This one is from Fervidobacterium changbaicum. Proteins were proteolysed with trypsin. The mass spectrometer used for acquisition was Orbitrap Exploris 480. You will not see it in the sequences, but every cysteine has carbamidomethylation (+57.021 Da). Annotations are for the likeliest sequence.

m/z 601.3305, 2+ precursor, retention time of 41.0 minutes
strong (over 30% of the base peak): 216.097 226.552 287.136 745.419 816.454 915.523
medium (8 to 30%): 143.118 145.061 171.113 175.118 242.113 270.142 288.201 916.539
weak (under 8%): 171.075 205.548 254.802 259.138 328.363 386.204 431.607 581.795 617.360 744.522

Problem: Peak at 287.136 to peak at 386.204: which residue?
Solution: The spacing comes out at 99.068. That corresponds to valine (V), residue mass 99.068.

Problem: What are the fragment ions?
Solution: internal-AV-CO at 143.118, b2 at 145.061, internal-AV at 171.113, y1 at 175.118, b3 at 216.097, a4 at 259.138, b4 at 287.136, y2 at 288.201, b5 at 386.204, y5 at 617.360, y7 at 745.419, y8 at 816.454, y9 at 915.523

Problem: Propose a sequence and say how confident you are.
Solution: {"SGAAVAGATVELR": "99%"}

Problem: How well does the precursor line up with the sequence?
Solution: Error +0.2 ppm vs. calculated m/z 601.3304.